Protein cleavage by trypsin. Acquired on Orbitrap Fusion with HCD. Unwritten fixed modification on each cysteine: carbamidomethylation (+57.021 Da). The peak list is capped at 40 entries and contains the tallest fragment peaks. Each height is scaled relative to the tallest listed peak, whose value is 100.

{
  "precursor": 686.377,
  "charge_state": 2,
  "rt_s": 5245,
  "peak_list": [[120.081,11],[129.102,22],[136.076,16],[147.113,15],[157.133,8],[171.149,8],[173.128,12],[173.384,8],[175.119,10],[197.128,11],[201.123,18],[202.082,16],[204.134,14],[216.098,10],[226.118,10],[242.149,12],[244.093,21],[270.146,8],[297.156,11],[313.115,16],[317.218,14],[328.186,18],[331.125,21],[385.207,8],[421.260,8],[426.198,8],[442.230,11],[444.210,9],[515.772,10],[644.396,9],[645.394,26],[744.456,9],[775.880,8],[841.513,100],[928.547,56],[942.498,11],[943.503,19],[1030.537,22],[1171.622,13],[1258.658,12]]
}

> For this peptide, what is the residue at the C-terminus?
K, lysine.

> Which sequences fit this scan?
ISNESPVGSALIGK - 99%

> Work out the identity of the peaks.
129.10: y1-H2O; 147.11: y1; 173.13: a2; 197.13: int. PV; 201.12: b2; 202.08: int. SN; 204.13: y2; 216.10: int. GSA; 244.09: int. NE; 297.16: b3-H2O; 313.12: int. SNE-H2O; 317.22: y3; 331.13: int. SNE; 421.26: y9^2; 426.20: b4-H2O; 444.21: b4; 645.39: y7; 744.46: y8; 841.51: y9; 928.55: y10; 1171.62: y12; 1258.66: y13

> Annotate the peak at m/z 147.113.
That peak, m/z 147.113, is y1: the last residue (K), charge 1+.

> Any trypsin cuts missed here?
No missed cleavages.

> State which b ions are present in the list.
b2 and b4.